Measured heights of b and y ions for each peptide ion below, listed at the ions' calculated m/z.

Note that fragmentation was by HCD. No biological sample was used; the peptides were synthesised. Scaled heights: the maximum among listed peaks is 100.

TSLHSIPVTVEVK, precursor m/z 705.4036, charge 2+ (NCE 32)
147.113 = 40.0% [y1] | 189.087 = 10.0% [b2] | 246.181 = 46.0% [y2] | 375.224 = 17.0% [y3] | 439.230 = 29.0% [b4] |
468.761 = 8.0% [b9²⁺] | 474.292 = 12.0% [y4] | 526.262 = 44.0% [b5] | 554.822 = 54.0% [y10²⁺] | 575.340 = 13.0% [y5] |
611.364 = 11.0% [y11²⁺] | 639.346 = 48.0% [b6] | 771.461 = 100.0% [y7] | 835.467 = 8.0% [b8] | 884.545 = 22.0% [y8] |
936.515 = 16.0% [b9] | 971.577 = 72.0% [y9] | 1035.583 = 9.0% [b10] | 1108.636 = 17.0% [y10] | 1164.626 = 18.0% [b11]

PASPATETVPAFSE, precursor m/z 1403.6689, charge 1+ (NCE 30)
169.097 = 50.0% [b2] | 256.129 = 65.4% [b3] | 353.182 = 23.1% [b4] | 382.161 = 15.4% [y3] | 424.219 = 48.7% [b5] |
525.267 = 42.3% [b6] | 550.251 = 100.0% [y5] | 649.319 = 17.9% [y6] | 654.309 = 47.4% [b7] | 755.357 = 53.9% [b8] |
854.425 = 37.2% [b9]

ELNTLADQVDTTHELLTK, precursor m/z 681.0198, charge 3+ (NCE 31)
147.113 = 30.6% [y1] | 243.134 = 24.5% [b2] | 248.160 = 55.1% [y2] | 357.177 = 6.1% [b3] | 361.245 = 22.4% [y3] |
458.225 = 6.1% [b4] | 471.766 = 6.1% [y8²⁺] | 474.329 = 12.2% [y4] | 529.280 = 16.3% [y9²⁺] | 578.814 = 6.1% [y10²⁺] |
603.371 = 8.2% [y5] | 642.843 = 16.3% [y11²⁺] | 700.357 = 49.0% [y12²⁺] | 735.875 = 100.0% [y13²⁺] | 740.430 = 16.3% [y6] |
792.417 = 42.8% [y14²⁺] | 841.478 = 8.2% [y7] | 842.941 = 18.4% [y15²⁺] | 899.963 = 18.4% [y16²⁺] | 942.525 = 22.4% [y8] |
1057.552 = 67.3% [y9] | 1156.621 = 24.5% [y10] | 1284.679 = 6.1% [y11] | 1399.706 = 6.1% [y12]

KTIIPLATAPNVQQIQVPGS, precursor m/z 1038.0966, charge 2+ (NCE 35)
163.071 = 1.0% [y2] | 230.150 = 5.0% [b2] | 260.124 = 100.0% [y3] | 343.234 = 10.0% [b3] | 359.193 = 13.0% [y4] |
456.318 = 46.0% [b4] | 553.371 = 2.0% [b5] | 560.840 = 2.0% [b11²⁺] | 610.374 = 7.0% [b12²⁺] | 666.455 = 5.0% [b6] |
674.403 = 4.0% [b13²⁺] | 737.492 = 12.0% [b7] | 738.433 = 12.0% [b14²⁺] | 794.975 = 2.0% [b15²⁺] | 838.540 = 11.0% [b8] |
908.538 = 2.0% [b17²⁺] | 909.577 = 36.0% [b9] | 1120.672 = 12.0% [b11] | 1219.741 = 16.0% [b12] | 1347.799 = 9.0% [b13] |
1475.858 = 2.0% [b14]

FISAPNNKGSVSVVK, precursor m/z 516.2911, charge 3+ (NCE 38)
147.113 = 95.0% [y1] | 173.128 = 2.0% [y3²⁺] | 246.181 = 79.0% [y2] | 261.160 = 33.0% [b2] | 345.250 = 13.0% [y3] |
348.192 = 6.0% [b3] | 419.229 = 4.0% [b4] | 432.282 = 24.0% [y4] | 459.274 = 5.0% [y9²⁺] | 516.296 = 29.0% [y10²⁺] |
531.350 = 5.0% [y5] | 564.822 = 100.0% [y11²⁺] | 600.341 = 11.0% [y12²⁺] | 618.382 = 11.0% [y6] | 643.857 = 9.0% [y13²⁺] |
675.404 = 71.0% [y7] | 700.399 = 5.0% [y14²⁺] | 803.499 = 29.0% [y8] | 917.541 = 33.0% [y9] | 1031.584 = 21.0% [y10] |
1128.637 = 17.0% [y11]

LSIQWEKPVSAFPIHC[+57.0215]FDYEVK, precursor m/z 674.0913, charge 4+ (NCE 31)
147.113 = 68.7% [y1] | 201.123 = 100.0% [b2] | 246.181 = 77.1% [y2] | 314.207 = 7.2% [b3] | 375.224 = 4.8% [y3] |
436.541 = 3.6% [y10³⁺] | 442.266 = 15.7% [b4] | 509.243 = 3.6% [y12³⁺] | 538.287 = 38.5% [y4] | 549.240 = 68.7% [y8²⁺] |
603.627 = 15.7% [y15³⁺] | 620.340 = 3.6% [b11²⁺] | 628.345 = 9.6% [b5] | 646.326 = 28.9% [y16³⁺] | 654.308 = 84.3% [y10²⁺] |
727.842 = 32.5% [y11²⁺] | 751.366 = 68.7% [y18³⁺] | 757.388 = 12.0% [b6] | 763.361 = 9.6% [y12²⁺] | 794.053 = 32.5% [y19³⁺] |
800.383 = 18.1% [y6] | 806.877 = 49.4% [y13²⁺] | 831.747 = 36.1% [y20³⁺] | 856.411 = 18.1% [y14²⁺] | 860.758 = 74.7% [y21³⁺] |
904.937 = 92.8% [y15²⁺] | 960.413 = 39.8% [y7] | 968.985 = 22.9% [y16²⁺] | 1033.506 = 18.1% [y17²⁺] | 1078.535 = 4.8% [b18²⁺] |
1097.472 = 38.5% [y8] | 1126.546 = 24.1% [y18²⁺] | 1210.556 = 8.4% [y9] | 1307.609 = 37.4% [y10] | 1454.677 = 3.6% [y11]

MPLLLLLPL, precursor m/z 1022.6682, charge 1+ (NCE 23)
229.155 = 2.0% [y2] | 455.269 = 4.0% [b4] | 568.353 = 12.0% [b5] | 681.437 = 57.0% [b6] | 794.521 = 100.0% [b7] |
891.574 = 2.0% [b8]

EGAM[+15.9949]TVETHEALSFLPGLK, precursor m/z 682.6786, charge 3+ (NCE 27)
147.113 = 5.0% [y1] | 187.071 = 4.0% [b2] | 258.108 = 3.0% [b3] | 260.197 = 1.0% [y2] | 381.231 = 2.0% [y7²⁺] |
405.144 = 2.0% [b4] | 414.271 = 32.0% [y4] | 437.773 = 2.0% [y8²⁺] | 486.708 = 2.0% [b9²⁺] | 527.355 = 10.0% [y5] |
551.229 = 2.0% [b10²⁺] | 586.748 = 4.0% [b11²⁺] | 606.343 = 13.0% [y11²⁺] | 656.867 = 32.0% [y12²⁺] | 674.424 = 16.0% [y6] |
721.388 = 62.0% [y13²⁺] | 761.456 = 45.0% [y7] | 770.922 = 62.0% [y14²⁺] | 821.446 = 100.0% [y15²⁺] | 874.540 = 23.0% [y8] |
894.964 = 28.0% [y16²⁺] | 930.482 = 8.0% [y17²⁺] | 945.577 = 18.0% [y9] | 958.993 = 6.0% [y18²⁺] | 1074.619 = 13.0% [y10]

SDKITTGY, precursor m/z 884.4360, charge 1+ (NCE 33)
182.081 = 3.0% [y1] | 203.066 = 4.0% [b2] | 239.103 = 8.0% [y2] | 331.161 = 41.0% [b3] | 340.150 = 6.0% [y3] |
441.198 = 5.0% [y4] | 444.245 = 100.0% [b4] | 545.293 = 34.0% [b5] | 554.282 = 4.0% [y5] | 646.341 = 15.0% [b6] |
682.377 = 9.0% [y6] | 703.362 = 7.0% [b7]

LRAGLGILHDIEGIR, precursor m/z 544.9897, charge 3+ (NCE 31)
175.119 = 10.3% [y1] | 341.230 = 5.1% [b3] | 345.224 = 15.4% [y3] | 420.222 = 69.2% [y7²⁺] | 466.295 = 17.9% [b9²⁺] |
474.267 = 17.9% [y4] | 476.764 = 17.9% [y8²⁺] | 523.809 = 46.1% [b10²⁺] | 568.357 = 33.3% [b6] | 580.351 = 7.7% [b11²⁺] |
587.351 = 43.6% [y5] | 644.872 = 5.1% [b12²⁺] | 673.383 = 10.3% [b13²⁺] | 681.441 = 64.1% [b7] | 702.378 = 100.0% [y6] |
794.525 = 76.9% [b8] | 839.437 = 53.9% [y7] | 952.521 = 10.3% [y8]